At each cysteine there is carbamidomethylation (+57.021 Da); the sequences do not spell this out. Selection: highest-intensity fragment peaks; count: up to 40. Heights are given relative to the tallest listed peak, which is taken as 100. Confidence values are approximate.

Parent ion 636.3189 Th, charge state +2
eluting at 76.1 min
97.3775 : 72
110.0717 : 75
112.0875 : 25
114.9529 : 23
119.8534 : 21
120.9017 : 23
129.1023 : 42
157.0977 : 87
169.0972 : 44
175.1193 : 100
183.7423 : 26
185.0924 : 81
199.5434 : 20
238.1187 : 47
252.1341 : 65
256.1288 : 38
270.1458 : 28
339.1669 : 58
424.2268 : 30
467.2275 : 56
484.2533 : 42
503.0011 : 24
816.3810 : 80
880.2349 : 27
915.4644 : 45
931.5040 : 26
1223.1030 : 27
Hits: {"SPATVSGSTPPDR": "99%"}
Mods: none | Molecular formula: C52H86N16O21 | Precursor mass error: +6.2 ppm | Share of listed intensity explained: 65% | Cleavages seen: 6 of 12
Marked peaks:
112.0875 imm R-NH3
157.0977 a2
169.0972 int(PA)
175.1193 y1
185.0924 b2
238.1187 b3-H2O
252.1341 int(PAT-H2O)
256.1288 b3
270.1458 int(PAT)
339.1669 b4-H2O
467.2275 y4-NH3
484.2533 y4
816.3810 y8
915.4644 y9

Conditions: The sample was obtained from Chlamydomonas reinhardtii. The proteins underwent trypsin digestion. Acquisition: HCD on Q Exactive HF.